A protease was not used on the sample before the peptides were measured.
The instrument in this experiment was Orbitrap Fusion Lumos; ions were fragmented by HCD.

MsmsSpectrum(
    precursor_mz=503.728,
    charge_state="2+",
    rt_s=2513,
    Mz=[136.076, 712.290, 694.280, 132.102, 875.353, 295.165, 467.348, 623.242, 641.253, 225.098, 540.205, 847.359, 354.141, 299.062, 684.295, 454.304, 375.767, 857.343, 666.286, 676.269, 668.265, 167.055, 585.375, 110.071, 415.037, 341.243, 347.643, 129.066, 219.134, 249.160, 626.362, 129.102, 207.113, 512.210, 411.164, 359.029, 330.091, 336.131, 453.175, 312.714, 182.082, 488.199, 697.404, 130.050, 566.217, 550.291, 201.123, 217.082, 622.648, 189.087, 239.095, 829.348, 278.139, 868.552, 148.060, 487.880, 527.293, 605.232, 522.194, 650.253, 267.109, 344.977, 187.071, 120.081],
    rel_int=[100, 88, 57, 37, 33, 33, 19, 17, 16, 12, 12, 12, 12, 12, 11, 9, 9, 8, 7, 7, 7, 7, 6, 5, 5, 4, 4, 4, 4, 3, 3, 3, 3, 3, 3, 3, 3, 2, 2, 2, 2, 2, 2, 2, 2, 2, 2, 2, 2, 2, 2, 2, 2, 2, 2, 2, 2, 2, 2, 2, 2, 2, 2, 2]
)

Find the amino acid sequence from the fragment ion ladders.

The neutral mass calculated from the precursor m/z 503.728 and charge 2+ is 1005.441 Da.

b fragments, read from the N-terminus, starting with one proton (1.007):
b2 225.098: +224.091 = maybe H + S; order not shown
b3 354.141: +129.043 = E
b4 411.164: +57.023 = G
b5 540.205: +129.041 = E
b6 641.253: +101.048 = T
b7 712.290: +71.037 = A
b8 875.353: +163.063 = Y
From the final b ion to the whole peptide (MH+ minus water): 113.09 = L/I

These steps get as far as <224.091>EGETAYL, leaving the gaps open. L stands for leucine or isoleucine, which have the same mass.

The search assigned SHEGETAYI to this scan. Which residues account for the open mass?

Gap 224.091 -> SH (224.091)
Whole peptide: calculated 1005.440 Da, measured 1005.441.

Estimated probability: 0.99
Annotated peaks:
Imm-H 110.071
y1 132.102
Imm-Y 136.076
internal EG 187.071
b2 225.098
internal HE 267.109
y2 295.165
b3-H2O 336.131
b7-H2O++ 347.643
b3 354.141
b4 411.164
internal HEGE 453.175
a5 512.210
b5-H2O 522.194
b5 540.205
b6-H2O 623.242
b6 641.253
a7 684.295
b7-H2O 694.280
b7 712.290
a8 847.359
b8-H2O 857.343
b8 875.353